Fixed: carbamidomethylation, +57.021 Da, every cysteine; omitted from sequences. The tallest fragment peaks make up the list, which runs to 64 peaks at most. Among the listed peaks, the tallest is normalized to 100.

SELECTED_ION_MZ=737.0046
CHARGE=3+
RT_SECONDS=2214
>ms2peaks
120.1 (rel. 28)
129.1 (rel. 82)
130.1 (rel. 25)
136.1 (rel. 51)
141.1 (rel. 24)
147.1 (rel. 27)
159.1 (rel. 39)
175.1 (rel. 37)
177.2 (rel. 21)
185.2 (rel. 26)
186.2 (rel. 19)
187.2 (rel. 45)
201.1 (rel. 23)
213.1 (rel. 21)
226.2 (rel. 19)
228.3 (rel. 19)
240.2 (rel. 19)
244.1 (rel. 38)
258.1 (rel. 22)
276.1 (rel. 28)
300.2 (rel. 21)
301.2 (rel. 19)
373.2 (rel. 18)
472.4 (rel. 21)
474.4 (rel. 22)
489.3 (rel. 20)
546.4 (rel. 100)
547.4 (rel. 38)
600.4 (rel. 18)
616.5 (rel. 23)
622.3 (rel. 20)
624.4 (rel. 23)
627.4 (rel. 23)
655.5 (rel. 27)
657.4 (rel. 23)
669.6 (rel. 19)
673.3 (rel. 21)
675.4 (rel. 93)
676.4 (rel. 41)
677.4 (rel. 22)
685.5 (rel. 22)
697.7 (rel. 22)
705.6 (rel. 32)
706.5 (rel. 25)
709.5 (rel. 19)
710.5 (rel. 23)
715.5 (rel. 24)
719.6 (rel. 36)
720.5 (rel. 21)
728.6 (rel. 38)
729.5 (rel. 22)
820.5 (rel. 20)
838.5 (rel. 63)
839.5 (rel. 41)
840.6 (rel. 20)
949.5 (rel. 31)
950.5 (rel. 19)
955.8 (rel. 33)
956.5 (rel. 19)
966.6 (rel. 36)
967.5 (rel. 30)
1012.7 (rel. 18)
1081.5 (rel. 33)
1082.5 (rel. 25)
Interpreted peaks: {"175.1": "y1", "276.1": "y2", "489.3": "y4", "546.4": "y5", "675.4": "y6", "838.5": "y7", "966.6": "y8", "1081.5": "y9", "655.5": "y11++", "719.6": "y12++", "955.8": "y16++", "187.2": "b2", "300.2": "b3", "622.3": "b11++", "657.4": "y6-H2O", "949.5": "y8-NH3", "710.5": "y12-H2O++", "159.1": "a2", "136.1": "immonium Y", "547.4": "y5 13C", "676.4": "y6 13C", "839.5": "y7 13C", "950.5": "y8-NH3 13C", "1082.5": "y9 13C"}
Peptide: GELNDNEKDLDQYEGNVTR
Posterior probability: 99%
PTMs: none
Error: -0.5 ppm
Intensity explained: 49%
Order not shown by the fragments: G1-E2, N4-E7, D9-L10, N16-V17

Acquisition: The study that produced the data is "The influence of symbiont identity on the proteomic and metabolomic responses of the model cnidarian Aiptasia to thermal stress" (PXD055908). Species of origin: Exaiptasia diaphana. Experimental condition: material: host tissue fraction (symbionts removed). The protein sample was treated with trypsin for digestion. MS2 spectra: HCD, acquired on Orbitrap Fusion Lumos. The fragment scans are low resolution (about ±0.5 m/z).